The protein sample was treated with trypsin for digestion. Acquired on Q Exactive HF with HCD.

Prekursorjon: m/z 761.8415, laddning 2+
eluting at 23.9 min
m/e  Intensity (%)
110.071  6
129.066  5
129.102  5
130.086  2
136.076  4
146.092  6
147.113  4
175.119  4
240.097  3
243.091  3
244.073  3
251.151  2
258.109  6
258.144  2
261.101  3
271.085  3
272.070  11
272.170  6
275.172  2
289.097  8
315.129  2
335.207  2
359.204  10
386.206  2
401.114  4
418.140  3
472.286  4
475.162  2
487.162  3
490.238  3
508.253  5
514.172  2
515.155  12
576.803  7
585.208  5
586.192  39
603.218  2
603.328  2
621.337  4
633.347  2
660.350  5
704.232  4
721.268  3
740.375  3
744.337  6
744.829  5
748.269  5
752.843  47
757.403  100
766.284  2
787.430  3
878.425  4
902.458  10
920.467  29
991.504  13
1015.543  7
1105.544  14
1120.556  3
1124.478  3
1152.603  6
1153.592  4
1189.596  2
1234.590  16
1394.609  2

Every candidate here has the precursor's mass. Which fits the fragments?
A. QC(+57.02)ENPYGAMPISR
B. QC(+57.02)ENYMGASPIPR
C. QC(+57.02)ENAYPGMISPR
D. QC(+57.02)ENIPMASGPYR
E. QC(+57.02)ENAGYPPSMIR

Answer: C, QC(+57.02)ENAYPGMISPR.

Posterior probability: 99%
Interpreted peaks:
757.403: y7
752.843: precursor-H2O^2
586.192: b5-NH3
920.467: y8
1234.590: y11
1105.544: y10
991.504: y9
515.155: b4-NH3
272.070: b2-NH3
359.204: y3
902.458: y8-H2O
289.097: b2
272.170: y2
585.208: b5-H2O
748.269: b6-H2O
660.350: y6
401.114: b3-NH3
136.076: Imm-Y
472.286: y4
175.119: y1
261.101: a2
418.140: b3
740.375: y7-NH3
271.085: b2-H2O
475.162: internal C(+57.02)ENA
603.218: b5
766.284: b6
514.172: b4-H2O
315.129: internal ENA
1394.609: y12
603.328: y5
Probably mixed in: EQIHIDAALEQQK/2 at m/z 761.90, with y1 147.113, b2 258.109, y2 275.172, b4 508.253, b5 621.337, y7 787.430, y9 1015.543, y10 1152.603